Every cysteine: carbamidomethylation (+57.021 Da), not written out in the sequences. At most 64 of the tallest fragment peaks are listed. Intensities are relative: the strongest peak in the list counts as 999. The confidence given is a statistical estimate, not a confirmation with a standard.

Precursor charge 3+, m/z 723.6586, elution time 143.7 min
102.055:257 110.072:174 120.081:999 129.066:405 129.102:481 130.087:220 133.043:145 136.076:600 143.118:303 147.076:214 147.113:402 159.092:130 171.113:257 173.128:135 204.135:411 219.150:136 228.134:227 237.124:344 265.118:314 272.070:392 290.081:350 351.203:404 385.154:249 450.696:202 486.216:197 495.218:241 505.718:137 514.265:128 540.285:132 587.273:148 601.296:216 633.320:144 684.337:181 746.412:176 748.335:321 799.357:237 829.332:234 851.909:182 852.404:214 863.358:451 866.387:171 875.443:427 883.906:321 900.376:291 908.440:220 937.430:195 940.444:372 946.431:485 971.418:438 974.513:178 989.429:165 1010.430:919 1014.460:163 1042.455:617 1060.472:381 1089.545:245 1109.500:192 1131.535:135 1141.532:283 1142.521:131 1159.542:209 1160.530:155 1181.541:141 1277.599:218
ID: ECLACRGAAAVFDM[+15.9949]SYFGK (99%)
Modifications: oxidation on M14 | Molecular formula: C93H141N25O29S3 | Intensity explained: 73% | Organism: Homo sapiens | Residues the ladder does not order: E1-C2, A4-A9
Assigned peaks:
102.06  a1
120.08  immonium F
129.07  int GA
129.10  y1-H2O
130.09  y1-NH3
133.04  immonium C(cam)
136.08  immonium Y
143.12  int AV-CO
147.11  y1
171.11  int AV
204.14  y2
272.07  b2-H2O
290.08  b2
351.20  y3
385.15  b3-H2O
450.70  b8-H2O 2+
486.22  b9-H2O 2+
495.22  b9 2+
505.72  y8 2+
514.27  y4
601.30  y5
684.34  y6-CH4SO
748.34  y6
851.91  y16-CH4SO 2+
852.40  y16-CH4SO 2+ iso1
863.36  y7
883.91  y16 2+
900.38  b8-H2O
940.44  y17 2+
946.43  y8-CH4SO
971.42  b9-H2O
989.43  b9
1010.43  y8
1042.46  b10-H2O
1060.47  b10
1109.50  y9
1131.54  a11
1141.53  b11-H2O
1159.54  b11

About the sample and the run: Taxonomy: Homo sapiens. Sample details: method: Q Exactive, LC-MS/MS. Digestion enzyme: trypsin. Ions fragmented via HCD.